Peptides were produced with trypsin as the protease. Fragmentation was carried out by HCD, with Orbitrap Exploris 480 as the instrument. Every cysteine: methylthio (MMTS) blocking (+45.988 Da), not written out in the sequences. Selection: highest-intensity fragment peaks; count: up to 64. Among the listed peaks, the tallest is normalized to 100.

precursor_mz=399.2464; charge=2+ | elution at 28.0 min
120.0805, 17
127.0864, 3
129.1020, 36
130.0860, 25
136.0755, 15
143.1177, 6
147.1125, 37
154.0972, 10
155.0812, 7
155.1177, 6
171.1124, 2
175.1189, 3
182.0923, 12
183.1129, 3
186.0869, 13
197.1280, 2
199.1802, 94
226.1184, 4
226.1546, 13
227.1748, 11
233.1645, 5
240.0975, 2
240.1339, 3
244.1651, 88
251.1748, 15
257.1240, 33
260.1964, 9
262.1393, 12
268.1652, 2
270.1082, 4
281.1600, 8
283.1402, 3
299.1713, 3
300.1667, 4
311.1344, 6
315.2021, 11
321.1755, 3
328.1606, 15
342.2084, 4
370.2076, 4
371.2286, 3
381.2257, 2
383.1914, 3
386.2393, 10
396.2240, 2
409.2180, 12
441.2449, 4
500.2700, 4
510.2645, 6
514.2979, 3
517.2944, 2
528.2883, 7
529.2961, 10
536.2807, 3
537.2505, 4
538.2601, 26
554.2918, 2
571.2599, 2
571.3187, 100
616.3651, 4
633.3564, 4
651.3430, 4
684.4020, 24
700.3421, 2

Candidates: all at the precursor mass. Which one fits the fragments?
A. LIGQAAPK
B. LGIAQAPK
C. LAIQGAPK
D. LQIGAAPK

Selected: A, LIGQAAPK.

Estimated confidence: 99%
Annotated peaks:
129.1020 y1-H2O
130.0860 y1-NH3
143.1177 int. IG-CO
147.1125 y1
171.1124 int. IG
186.0869 int. GQ
199.1802 a2
226.1546 y2-H2O
227.1748 b2
240.1339 int. AAP
244.1651 y2
257.1240 int. GQA
299.1713 int. IGQ
315.2021 y3
328.1606 int. GQAA
370.2076 int. IGQA
386.2393 y4
514.2979 y5
554.2918 y6-NH3
571.3187 y6
684.4020 y7